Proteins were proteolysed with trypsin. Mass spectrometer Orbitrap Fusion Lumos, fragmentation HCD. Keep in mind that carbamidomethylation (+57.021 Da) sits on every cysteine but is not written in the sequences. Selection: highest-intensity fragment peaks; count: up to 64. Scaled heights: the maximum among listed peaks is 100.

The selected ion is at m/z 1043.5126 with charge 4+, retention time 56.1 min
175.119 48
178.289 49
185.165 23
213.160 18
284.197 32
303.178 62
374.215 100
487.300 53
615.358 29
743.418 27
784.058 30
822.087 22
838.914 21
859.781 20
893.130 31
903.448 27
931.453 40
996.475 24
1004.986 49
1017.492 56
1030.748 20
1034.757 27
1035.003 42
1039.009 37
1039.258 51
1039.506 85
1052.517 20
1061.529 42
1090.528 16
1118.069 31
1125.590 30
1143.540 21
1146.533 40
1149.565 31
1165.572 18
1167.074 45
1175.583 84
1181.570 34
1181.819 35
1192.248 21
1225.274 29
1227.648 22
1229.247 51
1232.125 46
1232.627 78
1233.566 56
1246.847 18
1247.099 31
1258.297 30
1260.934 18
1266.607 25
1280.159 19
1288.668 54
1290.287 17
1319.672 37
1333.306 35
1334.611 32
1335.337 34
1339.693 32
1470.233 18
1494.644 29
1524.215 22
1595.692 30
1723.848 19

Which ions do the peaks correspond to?
y1 (175.119) | y2 (303.178) | y3 (374.215) | y4 (487.300) | y5 (615.358) | y6 (743.418) | y7 (903.448) | y8 (1017.492) | y9 (1146.533) | y10 (1233.566) | y11 (1334.611) | y12 (1494.644) | y13 (1595.692) | b16 2+ (931.453) | b17 2+ (1004.986) | b18 2+ (1061.529) | b19 2+ (1118.069) | b20 2+ (1175.583) | b20 3+ (784.058) | b21 2+ (1232.125) | b22 2+ (1288.668) | b23 3+ (893.130) | b29 3+ (1143.540) | b32 3+ (1266.607) | b33 3+ (1290.287) | b17-NH3 2+ (996.475) | b18-H2O 2+ (1052.517) | b20-NH3 2+ (1167.074) | b22-NH3 2+ (1280.159) | p-H2O 4+ (1039.009) | p-NH3 4+ (1039.258) | p-NH3 4+ iso1 (1039.506) | b21 2+ iso1 (1232.627)

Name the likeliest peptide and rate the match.
QVASHINEETGRQPQWFILDLLTCTSENCQQLAQR (very strong, 99%)